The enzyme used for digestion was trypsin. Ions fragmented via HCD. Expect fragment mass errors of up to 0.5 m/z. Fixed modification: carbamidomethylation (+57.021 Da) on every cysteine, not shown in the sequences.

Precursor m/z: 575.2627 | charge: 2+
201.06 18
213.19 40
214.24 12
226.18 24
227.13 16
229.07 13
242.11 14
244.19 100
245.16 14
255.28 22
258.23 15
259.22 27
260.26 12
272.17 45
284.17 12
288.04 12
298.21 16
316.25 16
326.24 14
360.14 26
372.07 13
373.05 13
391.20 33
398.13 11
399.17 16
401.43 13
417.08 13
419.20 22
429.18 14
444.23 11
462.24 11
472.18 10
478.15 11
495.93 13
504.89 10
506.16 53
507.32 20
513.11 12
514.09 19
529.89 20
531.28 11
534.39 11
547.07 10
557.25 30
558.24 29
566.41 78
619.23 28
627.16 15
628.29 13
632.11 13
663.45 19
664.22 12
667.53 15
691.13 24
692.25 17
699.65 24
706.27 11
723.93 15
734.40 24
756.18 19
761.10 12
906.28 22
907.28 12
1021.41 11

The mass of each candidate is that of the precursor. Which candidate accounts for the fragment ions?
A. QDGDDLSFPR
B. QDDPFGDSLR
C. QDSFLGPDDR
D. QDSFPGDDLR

Answer: A
Compare the matched b and y ions: 9 for A, 5 for B, 4 for C and 6 for D.

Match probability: 99%
Fragment assignments:
m/z 226.18: b2-H2O
m/z 244.19: b2
m/z 272.17: y2
m/z 284.17: b3-NH3
m/z 398.13: b4-H2O
m/z 399.17: b4-NH3
m/z 419.20: y3
m/z 506.16: y4
m/z 507.32: y4 iso1
m/z 513.11: b5-H2O
m/z 514.09: b5-NH3
m/z 531.28: b5
m/z 566.41: parent-H2O 2+
m/z 619.23: y5
m/z 627.16: b6-NH3
m/z 734.40: y6
m/z 906.28: y8
m/z 907.28: y8 iso1
m/z 1021.41: y9